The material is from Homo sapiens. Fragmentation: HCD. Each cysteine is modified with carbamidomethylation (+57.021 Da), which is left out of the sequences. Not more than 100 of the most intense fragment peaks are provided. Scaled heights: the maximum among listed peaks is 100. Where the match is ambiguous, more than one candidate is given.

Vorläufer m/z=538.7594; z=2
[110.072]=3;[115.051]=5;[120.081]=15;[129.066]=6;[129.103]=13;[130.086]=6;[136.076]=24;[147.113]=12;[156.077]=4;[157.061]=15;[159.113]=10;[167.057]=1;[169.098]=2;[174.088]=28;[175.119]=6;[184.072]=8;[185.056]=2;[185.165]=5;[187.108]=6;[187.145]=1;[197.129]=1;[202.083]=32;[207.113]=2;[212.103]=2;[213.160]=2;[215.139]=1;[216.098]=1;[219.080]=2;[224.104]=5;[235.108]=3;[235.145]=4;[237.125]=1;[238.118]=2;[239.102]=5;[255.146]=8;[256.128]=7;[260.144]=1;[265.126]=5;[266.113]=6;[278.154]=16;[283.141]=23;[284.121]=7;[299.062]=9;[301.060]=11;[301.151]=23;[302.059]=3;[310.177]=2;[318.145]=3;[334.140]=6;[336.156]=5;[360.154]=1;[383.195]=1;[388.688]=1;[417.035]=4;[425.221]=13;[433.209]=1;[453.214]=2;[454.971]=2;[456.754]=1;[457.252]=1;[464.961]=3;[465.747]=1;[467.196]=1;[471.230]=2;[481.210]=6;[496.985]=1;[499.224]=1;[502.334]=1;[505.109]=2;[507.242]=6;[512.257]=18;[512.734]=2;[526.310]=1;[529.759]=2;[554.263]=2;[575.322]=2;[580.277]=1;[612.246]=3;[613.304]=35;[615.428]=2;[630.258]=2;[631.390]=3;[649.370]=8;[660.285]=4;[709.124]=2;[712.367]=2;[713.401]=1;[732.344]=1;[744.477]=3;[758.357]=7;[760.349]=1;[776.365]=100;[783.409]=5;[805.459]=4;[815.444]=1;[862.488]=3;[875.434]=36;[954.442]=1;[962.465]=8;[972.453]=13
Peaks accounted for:
y1: 147.11
y2: 278.15
y3: 425.22
y4: 512.26
y5: 613.30
y6: 776.37
y6(2+): 388.69
y7: 875.43
y8: 962.47
b2: 202.08
b3: 301.15
y1-H2O: 129.10
y1-NH3: 130.09
y2-H2O: 260.14
y6-H2O: 758.36
b2-H2O: 184.07
b2-NH3: 185.06
b3-H2O: 283.14
b3-NH3: 284.12
a2: 174.09
parent-H2O(2+): 529.76
internal SV-CO: 159.11
internal SV-H2O: 169.10
internal SV: 187.11
internal SF-CO: 207.11
internal SF: 235.11
internal TSF-H2O: 318.15
internal TSF: 336.16
internal TSFM: 467.20
immonium F: 120.08
immonium Y: 136.08
First choice: NSVYTSFMK
Estimated confidence: 0.99
Modifications: none | Elemental formula: C48H73N11O15S | Monoisotopic mass: 1075.5008 Da | Error: +3.2 ppm | Intensity explained: 66% | Backbone bonds with an ion: 8 of 8 | From protein: 5'-AMP-activated protein kinase subunit gamma-1 (PRKAG1, P54619) | Protein positions: 26-34 | Taxon: Homo sapiens | Neutral mass: 1075.504 Da | Stretches of unproven order: none